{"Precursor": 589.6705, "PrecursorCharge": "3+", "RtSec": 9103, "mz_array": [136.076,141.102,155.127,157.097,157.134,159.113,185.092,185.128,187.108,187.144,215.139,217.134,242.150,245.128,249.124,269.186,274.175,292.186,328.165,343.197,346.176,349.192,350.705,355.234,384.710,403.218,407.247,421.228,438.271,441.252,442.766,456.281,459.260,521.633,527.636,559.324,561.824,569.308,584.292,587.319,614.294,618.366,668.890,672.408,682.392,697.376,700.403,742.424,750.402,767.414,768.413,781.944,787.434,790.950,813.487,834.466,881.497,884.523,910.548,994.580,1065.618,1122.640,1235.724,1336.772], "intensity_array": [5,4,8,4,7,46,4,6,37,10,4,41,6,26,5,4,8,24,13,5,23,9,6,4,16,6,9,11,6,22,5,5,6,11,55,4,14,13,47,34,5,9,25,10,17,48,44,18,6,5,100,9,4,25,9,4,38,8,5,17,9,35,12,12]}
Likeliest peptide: VSPFTLGALIALYEHK(+8)
Confidence: high, 99%
Other contenders: -
Share of listed intensity explained: 84% | Bonds covered: 15 of 15 | Precursor neutral mass: 1765.990 Da | Stretches of unproven order: none
Peak identities:
136.076  immonium Y
155.127  y1
157.097  int(SP-CO)
157.134  int(AL-CO)
159.113  a2
185.092  int(SP)
185.128  int(AL)
187.108  b2
187.144  int(TL-CO)
215.139  int(TL)
217.134  int(PF-CO)
242.150  int(LGA)
245.128  int(PF)
249.124  int(FT)
274.175  y2-H2O
292.186  y2
328.165  int(PFT-H2O)
343.197  int(TLGA)
346.176  int(PFT)
349.192  y5(2+)
355.234  int(LGAL)
384.710  y6(2+)
403.218  y3-H2O
421.228  y3
441.252  y7(2+)
459.260  int(PFTL)
527.636  y14(3+)
561.824  y10(2+)
584.292  y4
587.319  int(PFTLGA)
618.366  y11(2+)
668.890  y12(2+)
697.376  y5
742.424  y13(2+)
750.402  y6-H2O
768.413  y6
781.944  y14-H2O(2+)
790.950  y14(2+)
834.466  y15(2+)
881.497  y7
994.580  y8
1065.618  y9
1122.640  y10
1235.724  y11
1336.772  y12

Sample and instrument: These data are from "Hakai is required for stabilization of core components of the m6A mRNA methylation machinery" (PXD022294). The sample was prepared from Drosophila melanogaster. Sample conditions: strain: S2R+; material: cells; silac mix: Hakai knockdown (heavy) vs lacZ control knockdown (light), forward. Peptides were generated by digestion with trypsin. Data were collected with HCD fragmentation on Q Exactive Plus.